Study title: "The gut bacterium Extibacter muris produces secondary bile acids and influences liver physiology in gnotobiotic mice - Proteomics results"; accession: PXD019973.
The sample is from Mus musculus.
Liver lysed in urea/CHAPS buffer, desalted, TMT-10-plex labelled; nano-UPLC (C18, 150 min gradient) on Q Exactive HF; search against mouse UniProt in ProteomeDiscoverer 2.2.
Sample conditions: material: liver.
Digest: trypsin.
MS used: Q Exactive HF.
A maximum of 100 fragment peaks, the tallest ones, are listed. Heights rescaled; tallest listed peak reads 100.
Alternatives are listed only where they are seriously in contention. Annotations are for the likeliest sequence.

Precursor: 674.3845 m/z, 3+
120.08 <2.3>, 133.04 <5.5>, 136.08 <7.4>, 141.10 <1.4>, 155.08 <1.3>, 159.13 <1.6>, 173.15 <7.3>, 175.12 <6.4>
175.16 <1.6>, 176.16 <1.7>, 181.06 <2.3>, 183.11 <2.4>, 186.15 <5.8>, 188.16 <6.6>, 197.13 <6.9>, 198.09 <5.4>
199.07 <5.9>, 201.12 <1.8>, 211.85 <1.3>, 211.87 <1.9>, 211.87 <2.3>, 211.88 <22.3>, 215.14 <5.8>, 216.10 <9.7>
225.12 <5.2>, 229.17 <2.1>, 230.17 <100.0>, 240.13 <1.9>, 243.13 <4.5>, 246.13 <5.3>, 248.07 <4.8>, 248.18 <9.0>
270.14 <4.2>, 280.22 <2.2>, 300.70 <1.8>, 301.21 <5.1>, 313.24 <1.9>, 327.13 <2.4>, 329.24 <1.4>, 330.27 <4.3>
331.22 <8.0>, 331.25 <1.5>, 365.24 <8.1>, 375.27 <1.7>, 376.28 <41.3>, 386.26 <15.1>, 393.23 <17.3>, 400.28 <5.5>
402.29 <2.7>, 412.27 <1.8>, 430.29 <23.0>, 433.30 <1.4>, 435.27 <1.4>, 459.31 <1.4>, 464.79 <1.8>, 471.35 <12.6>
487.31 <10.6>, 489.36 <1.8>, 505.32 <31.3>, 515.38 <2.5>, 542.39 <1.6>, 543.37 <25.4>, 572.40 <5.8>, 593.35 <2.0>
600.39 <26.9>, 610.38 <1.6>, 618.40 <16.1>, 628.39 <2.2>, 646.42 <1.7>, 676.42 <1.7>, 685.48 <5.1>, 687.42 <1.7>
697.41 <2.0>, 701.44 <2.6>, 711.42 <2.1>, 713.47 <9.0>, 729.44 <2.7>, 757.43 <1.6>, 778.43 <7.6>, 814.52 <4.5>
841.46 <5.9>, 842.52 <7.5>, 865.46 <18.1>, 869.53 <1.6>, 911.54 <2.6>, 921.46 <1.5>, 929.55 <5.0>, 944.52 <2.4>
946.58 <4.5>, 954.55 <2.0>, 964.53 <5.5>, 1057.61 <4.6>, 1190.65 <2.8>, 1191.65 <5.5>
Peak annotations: 376.28 = y1 +K[TMT6plex], 505.32 = y2 +E, 618.40 = y3 +L, 778.43 = y4 +C[Carbamidomethyl], 865.46 = y5 +S, 964.53 = y6 +V, 471.35 = b2 +LK[TMT6plex], 600.39 = b3 +E, 300.70 = b3 2+, 713.47 = b4 +L, 842.52 = b5 +E, 929.55 = b6 +S, 1057.61 = b7 +Q, 487.31 = y2-H2O, 911.54 = b6-H2O, 572.40 = a3, 685.48 = a4, 814.52 = a5, 729.44 = internal K[TMT6plex]ELE, 133.04 = imm C(cam), 230.17 = whole tag
Proposed peptide: LK[TMT6plex]ELESQVSC[Carbamidomethyl]LEK[TMT6plex] [firm, 99%]
Calculated mass: 2020.1280 Da; Bonds covered: 11 of 12; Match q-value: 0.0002; Observed mass: 2020.132 Da